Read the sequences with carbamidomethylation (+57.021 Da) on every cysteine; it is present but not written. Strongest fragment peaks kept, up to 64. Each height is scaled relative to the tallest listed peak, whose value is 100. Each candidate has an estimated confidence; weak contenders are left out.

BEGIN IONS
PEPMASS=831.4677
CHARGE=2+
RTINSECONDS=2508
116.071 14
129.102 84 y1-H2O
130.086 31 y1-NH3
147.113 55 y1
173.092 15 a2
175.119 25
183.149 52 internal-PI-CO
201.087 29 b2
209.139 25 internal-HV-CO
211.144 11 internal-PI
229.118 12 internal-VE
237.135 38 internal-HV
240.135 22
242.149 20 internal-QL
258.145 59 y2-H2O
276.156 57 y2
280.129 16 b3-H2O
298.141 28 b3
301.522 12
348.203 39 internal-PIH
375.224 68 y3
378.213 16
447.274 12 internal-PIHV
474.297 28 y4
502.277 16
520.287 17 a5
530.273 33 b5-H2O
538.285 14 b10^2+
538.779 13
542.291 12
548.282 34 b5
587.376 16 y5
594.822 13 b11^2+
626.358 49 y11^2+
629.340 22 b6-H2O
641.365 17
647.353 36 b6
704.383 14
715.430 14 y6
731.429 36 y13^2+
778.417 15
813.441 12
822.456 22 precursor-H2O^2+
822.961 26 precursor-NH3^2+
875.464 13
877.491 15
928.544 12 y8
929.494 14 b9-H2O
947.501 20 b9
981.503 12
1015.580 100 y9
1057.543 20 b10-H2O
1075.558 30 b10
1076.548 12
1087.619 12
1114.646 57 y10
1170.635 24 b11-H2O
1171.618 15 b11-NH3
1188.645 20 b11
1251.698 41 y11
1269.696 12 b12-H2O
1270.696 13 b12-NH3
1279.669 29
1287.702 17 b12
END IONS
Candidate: EAPIHVSNVQLVVEK
P(correct): 99%
Mass error: +3.6 ppm; Specificity: one end was not made by the enzyme; Order not shown by the fragments: E1-A2, N8-V9

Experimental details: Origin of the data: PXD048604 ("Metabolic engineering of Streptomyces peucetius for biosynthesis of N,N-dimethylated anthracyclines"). Organism: Streptomyces peucetius subsp. caesius. Proteolysis: trypsin. The spectra come from Q Exactive HF, and fragmentation was by HCD.